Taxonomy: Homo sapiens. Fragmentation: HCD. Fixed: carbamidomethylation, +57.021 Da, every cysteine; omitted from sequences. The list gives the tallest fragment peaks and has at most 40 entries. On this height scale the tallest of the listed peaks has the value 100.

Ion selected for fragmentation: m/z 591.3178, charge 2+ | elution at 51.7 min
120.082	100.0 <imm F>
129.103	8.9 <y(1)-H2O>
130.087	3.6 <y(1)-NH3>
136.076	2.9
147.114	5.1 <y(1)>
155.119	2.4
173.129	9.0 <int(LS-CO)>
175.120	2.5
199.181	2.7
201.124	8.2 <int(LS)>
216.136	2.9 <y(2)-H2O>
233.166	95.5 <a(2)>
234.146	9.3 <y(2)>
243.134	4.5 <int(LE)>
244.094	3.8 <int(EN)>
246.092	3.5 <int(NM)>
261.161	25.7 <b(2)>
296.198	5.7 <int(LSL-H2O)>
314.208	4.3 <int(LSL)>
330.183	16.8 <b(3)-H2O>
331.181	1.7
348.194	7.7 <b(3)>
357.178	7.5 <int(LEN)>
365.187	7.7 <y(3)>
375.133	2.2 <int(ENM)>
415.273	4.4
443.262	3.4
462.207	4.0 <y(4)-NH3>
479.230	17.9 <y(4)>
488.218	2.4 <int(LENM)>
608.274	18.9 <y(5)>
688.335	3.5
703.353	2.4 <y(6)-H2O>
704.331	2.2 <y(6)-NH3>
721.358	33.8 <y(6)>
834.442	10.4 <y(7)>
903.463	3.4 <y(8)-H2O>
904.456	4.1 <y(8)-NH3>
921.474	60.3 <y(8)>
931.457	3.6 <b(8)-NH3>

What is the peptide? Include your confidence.
FLSLLENMSK
Certainty: 99%